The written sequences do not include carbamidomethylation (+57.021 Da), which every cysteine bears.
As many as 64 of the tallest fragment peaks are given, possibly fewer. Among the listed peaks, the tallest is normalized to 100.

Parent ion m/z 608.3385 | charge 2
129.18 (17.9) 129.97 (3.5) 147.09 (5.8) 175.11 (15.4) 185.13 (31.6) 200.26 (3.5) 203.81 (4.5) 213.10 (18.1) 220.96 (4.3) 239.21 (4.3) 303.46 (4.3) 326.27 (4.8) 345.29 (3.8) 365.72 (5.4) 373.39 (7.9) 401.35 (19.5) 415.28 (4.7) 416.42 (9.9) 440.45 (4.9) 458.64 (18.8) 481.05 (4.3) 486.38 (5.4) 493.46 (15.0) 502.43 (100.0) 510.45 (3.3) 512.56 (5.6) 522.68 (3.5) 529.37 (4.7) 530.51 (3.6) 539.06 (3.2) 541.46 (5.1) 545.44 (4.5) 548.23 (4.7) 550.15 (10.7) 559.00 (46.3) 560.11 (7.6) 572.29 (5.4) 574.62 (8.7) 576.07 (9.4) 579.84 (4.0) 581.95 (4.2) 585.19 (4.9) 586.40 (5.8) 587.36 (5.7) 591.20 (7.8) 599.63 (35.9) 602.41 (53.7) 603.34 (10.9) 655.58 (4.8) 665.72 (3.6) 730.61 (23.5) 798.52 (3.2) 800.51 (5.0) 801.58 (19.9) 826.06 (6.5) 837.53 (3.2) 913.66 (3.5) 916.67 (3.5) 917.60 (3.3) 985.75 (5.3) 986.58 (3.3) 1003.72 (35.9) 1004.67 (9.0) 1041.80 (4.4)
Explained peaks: y1 at 175.11, y2 at 303.46, y3 at 416.42, y4 at 545.44, y5 at 602.41, y6 at 730.61, y7 at 801.58, y7 2+ at 401.35, y8 at 916.67, y9 at 1003.72, y9 2+ at 502.43, y10 2+ at 559.00, b2 at 213.10, b4 at 415.28, b5 at 486.38, b8 at 800.51, b9 at 913.66, b10 at 1041.80, y9-H2O at 985.75, y9-H2O 2+ at 493.46, y10-H2O 2+ at 550.15, a2 at 185.13, precursor-H2O 2+ at 599.63, y5 13C at 603.34, y9 13C at 1004.67
Ranking:
1) VLSDAKGEIQR: 99%
Mods: none; Elemental formula: C51H90N16O18; Precursor error: +0.4 ppm; Bonds covered: 10 of 10; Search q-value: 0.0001

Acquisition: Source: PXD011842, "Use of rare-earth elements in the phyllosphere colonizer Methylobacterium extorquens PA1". Sample: Methylorubrum extorquens PA1. Experimental condition: strain: PA1; material: bacterial cells. Proteolytic enzyme: trypsin. Peptides were fragmented with HCD and the spectra were recorded on Orbitrap Fusion. Expect fragment mass errors of up to 0.5 m/z.